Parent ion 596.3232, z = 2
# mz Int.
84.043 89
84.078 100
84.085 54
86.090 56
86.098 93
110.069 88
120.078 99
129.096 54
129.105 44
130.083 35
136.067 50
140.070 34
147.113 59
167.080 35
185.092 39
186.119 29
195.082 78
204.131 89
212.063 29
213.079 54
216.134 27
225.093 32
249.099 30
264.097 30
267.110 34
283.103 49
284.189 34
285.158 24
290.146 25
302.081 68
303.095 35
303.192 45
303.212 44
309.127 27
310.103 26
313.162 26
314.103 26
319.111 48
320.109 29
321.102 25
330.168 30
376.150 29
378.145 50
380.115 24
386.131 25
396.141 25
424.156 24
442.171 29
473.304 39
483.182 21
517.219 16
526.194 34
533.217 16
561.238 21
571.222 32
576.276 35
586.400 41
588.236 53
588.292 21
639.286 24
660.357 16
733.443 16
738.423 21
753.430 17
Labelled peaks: 147.113 y1, 204.131 y2, 303.212 y3, 473.304 y5, 586.400 y6, 733.443 y7, 129.105 y1-H2O, 130.083 y1-NH3, 213.079 b2-H2O, 442.171 b4-NH3, 588.236 b5-H2O, 84.043 imm(E-H2O), 84.078 imm(K-NH3), 86.098 imm(L/I), 120.078 imm(F)
Suggested sequence: ETNNFLGIVGK
Assignment confidence: 0.99
Close rivals: none
Modified residues: none
Calculated mass: 1190.6295 Da
Backbone bonds with an ion: 6 of 10
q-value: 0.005
From protein: Protein trl (trl, O87326)
Location: 68-78
Organism: Helicobacter pylori

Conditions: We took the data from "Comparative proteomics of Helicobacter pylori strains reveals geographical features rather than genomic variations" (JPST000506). Enzymatic digestion was performed using trypsin.